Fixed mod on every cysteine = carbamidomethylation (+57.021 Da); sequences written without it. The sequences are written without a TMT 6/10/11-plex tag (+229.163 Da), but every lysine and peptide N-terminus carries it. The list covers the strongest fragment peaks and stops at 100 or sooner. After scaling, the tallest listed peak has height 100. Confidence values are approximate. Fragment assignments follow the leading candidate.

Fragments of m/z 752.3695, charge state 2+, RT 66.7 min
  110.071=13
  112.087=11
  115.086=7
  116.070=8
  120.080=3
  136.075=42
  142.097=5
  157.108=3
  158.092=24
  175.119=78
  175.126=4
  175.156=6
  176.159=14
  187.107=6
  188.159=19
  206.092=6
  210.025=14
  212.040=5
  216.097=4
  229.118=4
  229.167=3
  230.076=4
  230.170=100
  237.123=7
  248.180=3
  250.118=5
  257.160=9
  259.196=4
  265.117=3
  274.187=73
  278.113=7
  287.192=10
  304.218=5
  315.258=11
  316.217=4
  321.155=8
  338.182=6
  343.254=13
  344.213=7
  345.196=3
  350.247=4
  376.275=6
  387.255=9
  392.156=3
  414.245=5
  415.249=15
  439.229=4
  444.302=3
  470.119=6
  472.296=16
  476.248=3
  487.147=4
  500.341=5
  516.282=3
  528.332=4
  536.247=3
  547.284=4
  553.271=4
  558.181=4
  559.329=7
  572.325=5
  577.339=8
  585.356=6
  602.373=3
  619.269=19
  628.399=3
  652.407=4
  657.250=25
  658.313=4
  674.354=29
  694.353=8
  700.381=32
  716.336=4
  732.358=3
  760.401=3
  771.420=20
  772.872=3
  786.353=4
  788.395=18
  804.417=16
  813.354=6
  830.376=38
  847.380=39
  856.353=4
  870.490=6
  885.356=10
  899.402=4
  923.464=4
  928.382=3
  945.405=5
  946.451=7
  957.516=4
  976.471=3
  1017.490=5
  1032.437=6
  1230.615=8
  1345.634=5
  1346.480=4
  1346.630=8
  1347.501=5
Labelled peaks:
175.119  y1 +R
338.182  y2 +Y
439.229  y3 +T
553.271  y4 +N
716.336  y5 +Y
830.376  y6 +N
945.405  y7 +N[+0.9840]
1032.437  y8 +S
343.254  b1 +L
472.296  b2 +E
559.329  b3 +S
674.354  b4 +N[+0.9840]
788.395  b5 +N
157.108  y1-18
158.092  y1-17
321.155  y2-17
536.247  y4-17
813.354  y6-17
928.382  y7-17
315.258  a1
444.302  a2
760.401  a5
392.156  NYN internal
112.087  imm R-17
136.075  imm Y
230.170  whole tag
Proposed sequence: LESN[+0.9840]NYNTYR
Confidence: 99%
Competing matches: none
Elemental formula: C62[13C]4H99N16[15N]O23
Theoretical neutral mass: 1502.7204 Da
Precursor error: +2.7 ppm
Bond coverage: 9 of 9
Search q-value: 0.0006
Organism: Homo sapiens
Residues whose order the peaks leave open: none

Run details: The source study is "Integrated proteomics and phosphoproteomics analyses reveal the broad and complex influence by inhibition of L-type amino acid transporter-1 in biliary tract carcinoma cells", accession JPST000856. Source organism: Homo sapiens. Sample conditions: strain: KKU-100; material: biliary tract cancer cells; extract: whole proteome. Protein cleavage by trypsin. Data were collected on Q Exactive.